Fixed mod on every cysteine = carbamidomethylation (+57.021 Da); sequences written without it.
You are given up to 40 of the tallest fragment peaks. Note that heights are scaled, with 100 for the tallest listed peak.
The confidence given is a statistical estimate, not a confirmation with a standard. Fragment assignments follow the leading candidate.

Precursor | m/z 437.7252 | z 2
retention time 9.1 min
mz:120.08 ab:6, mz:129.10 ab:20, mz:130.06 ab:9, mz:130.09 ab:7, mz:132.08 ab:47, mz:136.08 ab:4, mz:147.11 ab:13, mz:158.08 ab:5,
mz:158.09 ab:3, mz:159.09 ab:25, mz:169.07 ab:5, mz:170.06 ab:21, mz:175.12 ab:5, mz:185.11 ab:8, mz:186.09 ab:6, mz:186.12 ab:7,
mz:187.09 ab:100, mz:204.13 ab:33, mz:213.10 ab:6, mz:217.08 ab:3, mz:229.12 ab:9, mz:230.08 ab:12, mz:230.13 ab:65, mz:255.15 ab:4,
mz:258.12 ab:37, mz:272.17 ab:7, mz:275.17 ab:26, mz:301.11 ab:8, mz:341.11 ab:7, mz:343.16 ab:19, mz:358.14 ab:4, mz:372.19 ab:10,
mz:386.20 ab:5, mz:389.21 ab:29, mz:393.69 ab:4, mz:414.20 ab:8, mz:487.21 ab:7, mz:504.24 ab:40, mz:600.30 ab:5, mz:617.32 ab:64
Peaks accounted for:
* 129.10 = y1-H2O
* 130.09 = y1-NH3
* 147.11 = y1
* 158.09 = int(NA-CO)
* 159.09 = imm(W)
* 186.09 = int(NA)
* 186.12 = y2-H2O
* 204.13 = y2
* 229.12 = int(ID)
* 230.08 = int(DN)
* 230.13 = a2
* 258.12 = b2
* 275.17 = y3
* 301.11 = int(DNA)
* 343.16 = int(IDN)
* 358.14 = int(DNAG)
* 372.19 = y4-NH3
* 389.21 = y4
* 393.69 = y7-NH3^2+
* 414.20 = int(IDNA)
* 487.21 = y5-NH3
* 504.24 = y5
* 600.30 = y6-NH3
* 617.32 = y6
ID: AWIDNAGK
Estimated probability: 0.99
Mods: none
Observed mass: 873.436 Da
Stretches of unproven order: A1-W2

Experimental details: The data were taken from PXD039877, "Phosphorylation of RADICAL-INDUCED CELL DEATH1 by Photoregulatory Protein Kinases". organism=Arabidopsis thaliana. Sample conditions: material: recombinant GST-RCD1 protein; treatment: in vitro kinase assay with GST-PPK3; extract: TiO2 phosphopeptide enrichment. Protease: trypsin. Mass spectrometer: Q Exactive HF. Fragmentation method: HCD.